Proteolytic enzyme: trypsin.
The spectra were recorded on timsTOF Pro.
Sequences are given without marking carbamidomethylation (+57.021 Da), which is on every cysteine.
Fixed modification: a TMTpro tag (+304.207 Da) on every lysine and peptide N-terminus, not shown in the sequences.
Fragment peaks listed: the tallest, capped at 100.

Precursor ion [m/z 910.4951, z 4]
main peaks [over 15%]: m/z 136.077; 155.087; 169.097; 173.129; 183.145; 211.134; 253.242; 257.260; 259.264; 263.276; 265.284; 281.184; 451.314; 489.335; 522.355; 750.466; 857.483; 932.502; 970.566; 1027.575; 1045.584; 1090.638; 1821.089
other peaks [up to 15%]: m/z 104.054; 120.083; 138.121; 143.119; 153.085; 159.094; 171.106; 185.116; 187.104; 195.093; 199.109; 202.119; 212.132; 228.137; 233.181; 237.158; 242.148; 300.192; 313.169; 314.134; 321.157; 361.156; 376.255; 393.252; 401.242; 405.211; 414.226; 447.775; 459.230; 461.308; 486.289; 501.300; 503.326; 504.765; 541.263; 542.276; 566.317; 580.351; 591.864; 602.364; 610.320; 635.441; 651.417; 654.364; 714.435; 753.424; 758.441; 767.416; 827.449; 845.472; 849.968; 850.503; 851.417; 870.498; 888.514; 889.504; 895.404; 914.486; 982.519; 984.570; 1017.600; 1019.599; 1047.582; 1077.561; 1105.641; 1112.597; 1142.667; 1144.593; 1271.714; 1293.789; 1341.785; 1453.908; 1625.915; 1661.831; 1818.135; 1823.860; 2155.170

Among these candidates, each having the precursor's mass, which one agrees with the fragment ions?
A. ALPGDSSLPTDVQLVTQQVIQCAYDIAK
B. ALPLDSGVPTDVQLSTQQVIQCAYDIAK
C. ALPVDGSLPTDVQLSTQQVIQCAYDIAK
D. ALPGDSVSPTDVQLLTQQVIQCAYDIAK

The answer is A, ALPGDSSLPTDVQLVTQQVIQCAYDIAK. Count the b and y ions that match: 14 for A, 9 for B, 9 for C and 11 for D.

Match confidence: secure, 99%
What each peak is:
* 451.314 = y1 +K
* 522.355 = y2 +A
* 635.441 = y3 +I
* 750.466 = y4 +D
* 984.570 = y6 +AY
* 1144.593 = y7 +C
* 1027.575 = y15^2+
* 376.255 = b1 +A
* 489.335 = b2 +L
* 758.441 = b5 +PGD
* 845.472 = b6 +S
* 932.502 = b7 +S
* 1045.584 = b8 +L
* 2155.170 = b18
* 827.449 = b6-H2O
* 914.486 = b7-H2O
* 314.134 = internal-PTD
* 541.263 = internal-PTDVQ
* 136.077 = imm Y